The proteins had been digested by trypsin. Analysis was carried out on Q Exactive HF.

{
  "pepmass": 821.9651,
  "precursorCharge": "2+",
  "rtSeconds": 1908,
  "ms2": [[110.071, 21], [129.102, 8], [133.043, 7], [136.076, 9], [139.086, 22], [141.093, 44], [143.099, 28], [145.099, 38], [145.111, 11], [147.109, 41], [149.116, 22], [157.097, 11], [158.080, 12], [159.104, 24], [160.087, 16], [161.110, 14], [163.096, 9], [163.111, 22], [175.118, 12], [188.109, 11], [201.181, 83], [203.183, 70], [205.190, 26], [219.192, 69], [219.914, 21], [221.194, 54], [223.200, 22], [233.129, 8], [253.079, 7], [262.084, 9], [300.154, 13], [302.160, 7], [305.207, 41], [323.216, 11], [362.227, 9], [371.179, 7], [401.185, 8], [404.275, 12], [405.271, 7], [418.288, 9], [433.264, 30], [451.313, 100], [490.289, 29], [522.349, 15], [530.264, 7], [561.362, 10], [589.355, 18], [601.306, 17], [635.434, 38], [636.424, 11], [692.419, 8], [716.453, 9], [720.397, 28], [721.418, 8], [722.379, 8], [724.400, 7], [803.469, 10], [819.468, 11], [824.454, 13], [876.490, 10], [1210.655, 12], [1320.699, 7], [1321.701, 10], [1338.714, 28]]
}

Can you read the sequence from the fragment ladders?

Precursor: m/z 821.9651; charge: 2+; neutral mass: 1641.916 Da.

From a start of water plus a proton (19.018), the y ions read from the C-terminal end:
y1 451.313: +432.295 = K(+304.21)
y? 824.454: +373.141 = residues not identified by this step
y? 1210.655: +386.201 = residues not identified by this step
Difference between MH+ and the last y ion: 432.27 = Q with the terminal +304.21

b-ion ladder, read starting at the N-terminus, from a single proton (1.007):
b1 433.264: +432.257 = Q with the terminal +304.21
b2 490.289: +57.025 = G
b3 589.355: +99.066 = V
b4 720.397: +131.042 = M
b5 819.468: +99.071 = V
b6 876.490: +57.022 = G

From b 876.490, y 451.313 and the neutral mass: 316.13 = a gap, perhaps C(+57.02) + R

The steps fix (itraq8)-QGVMVG(316.13 Da)K(itraq8), where a mass stands for residues that they leave open.

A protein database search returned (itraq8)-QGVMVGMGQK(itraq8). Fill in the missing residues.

Gap 316.13 -> MGQ (316.121)
Its calculated mass is 1641.916 Da, and the precursor gives 1641.916.

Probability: 0.99
Identified fragments: 405.27 = a1+ | 433.26 = b1+ | 451.31 = y1+ | 490.29 = b2+ | 561.36 = a3+ | 589.36 = b3+ | 720.40 = b4+ | 819.47 = b5+ | 824.45 = y5+ | 876.49 = b6+ | 1210.66 = y9+